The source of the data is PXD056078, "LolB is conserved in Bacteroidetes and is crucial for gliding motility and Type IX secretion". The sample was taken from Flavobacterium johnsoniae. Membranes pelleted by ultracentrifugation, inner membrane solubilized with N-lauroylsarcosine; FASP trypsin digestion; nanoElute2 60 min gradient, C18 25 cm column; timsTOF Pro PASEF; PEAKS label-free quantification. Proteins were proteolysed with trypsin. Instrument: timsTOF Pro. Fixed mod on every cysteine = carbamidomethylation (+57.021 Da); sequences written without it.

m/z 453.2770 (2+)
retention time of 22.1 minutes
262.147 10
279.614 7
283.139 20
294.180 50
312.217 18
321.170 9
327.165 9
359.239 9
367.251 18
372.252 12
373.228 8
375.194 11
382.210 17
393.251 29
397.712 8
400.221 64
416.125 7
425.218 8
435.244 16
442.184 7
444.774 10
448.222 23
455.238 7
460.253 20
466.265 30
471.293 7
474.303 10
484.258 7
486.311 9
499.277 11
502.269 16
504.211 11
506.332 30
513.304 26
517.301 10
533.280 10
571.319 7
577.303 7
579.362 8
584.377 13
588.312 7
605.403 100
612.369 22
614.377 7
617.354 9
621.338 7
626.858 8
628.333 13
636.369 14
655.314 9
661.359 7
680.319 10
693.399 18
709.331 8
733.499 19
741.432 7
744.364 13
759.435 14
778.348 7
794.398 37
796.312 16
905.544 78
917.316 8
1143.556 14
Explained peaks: 294.180 y2; 393.251 y3; 506.332 y4; 605.403 y5; 733.499 y6; 367.251 y6²⁺; 400.221 b4; 513.304 b5; 612.369 b6; 759.435 b7; 283.139 b3-H2O; 382.210 b4-H2O; 741.432 b7-H2O; 584.377 a6; 905.544 prec
Peptide call: GDKVIVFK 0.99
Chemical formula: C43H72N10O11; Calculated monoisotopic mass: 904.5382 Da; Precursor mass error: +1.4 ppm; Intensity explained: 48%; Backbone bonds with an ion: 6 of 7; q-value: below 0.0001; Source protein: Large ribosomal subunit protein bL21 (rplU, A5FJP5); Neutral mass: 904.539 Da; Order taken from the database: G1-D2